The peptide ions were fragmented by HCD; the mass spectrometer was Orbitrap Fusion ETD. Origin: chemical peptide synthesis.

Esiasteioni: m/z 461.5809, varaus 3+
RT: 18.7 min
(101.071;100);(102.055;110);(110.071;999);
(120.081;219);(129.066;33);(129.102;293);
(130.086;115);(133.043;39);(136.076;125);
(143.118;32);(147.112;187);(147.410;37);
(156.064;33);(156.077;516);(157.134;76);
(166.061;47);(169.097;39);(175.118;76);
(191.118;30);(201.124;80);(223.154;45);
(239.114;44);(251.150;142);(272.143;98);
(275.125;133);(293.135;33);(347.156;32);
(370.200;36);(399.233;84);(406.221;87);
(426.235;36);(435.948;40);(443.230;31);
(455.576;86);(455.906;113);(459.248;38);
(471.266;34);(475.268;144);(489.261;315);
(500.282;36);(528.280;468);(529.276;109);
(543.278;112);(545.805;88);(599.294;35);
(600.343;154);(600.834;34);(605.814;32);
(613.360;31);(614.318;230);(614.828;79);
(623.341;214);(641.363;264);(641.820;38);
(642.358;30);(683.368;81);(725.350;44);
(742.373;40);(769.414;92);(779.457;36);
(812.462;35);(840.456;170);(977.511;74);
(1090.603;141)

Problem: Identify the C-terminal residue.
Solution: Histidine (H)

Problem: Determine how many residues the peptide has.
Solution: 11 residues in total.

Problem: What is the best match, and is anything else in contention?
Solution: REIEIQAHLHH
Match probability: 99%
Next best: nothing close

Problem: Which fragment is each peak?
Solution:
y1+ +H: 156.08
y2+ +H: 293.14
y3+ +L: 406.22
y4+ +H: 543.28
y4++: 272.14
y5+ +A: 614.32
y6+ +Q: 742.37
b3+ +REI: 399.23
b4+ +E: 528.28
b5+ +I: 641.36
b6+ +Q: 769.41
b7+ +A: 840.46
b8+ +H: 977.51
b8++: 489.26
b9+ +L: 1090.60
b9++: 545.81
y2-H2O+: 275.13
y6-NH3+: 725.35
b3-H2O++: 191.12
b5-H2O+: 623.34
b10-NH3++: 605.81
a4+: 500.28
a5+: 613.36
a7+: 812.46
prec-H2O+++: 455.58
prec-NH3+++: 455.91
internal-HL-CO: 223.15
internal-HL: 251.15
internal-AHLH: 459.25
immonium Q: 101.07
immonium E: 102.06
immonium H: 110.07
b4+ M+1: 529.28
b5+ M+1: 642.36

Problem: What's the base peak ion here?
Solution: m/z 110.071, ion immonium H, the immonium ion of histidine.

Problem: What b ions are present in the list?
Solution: b3, b4, b5, b6, b7, b8 and b9.

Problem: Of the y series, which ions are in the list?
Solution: y1, y2, y3, y4, y5 and y6.

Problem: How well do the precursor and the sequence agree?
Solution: The calculated m/z is 461.5811, so the error is -0.4 ppm.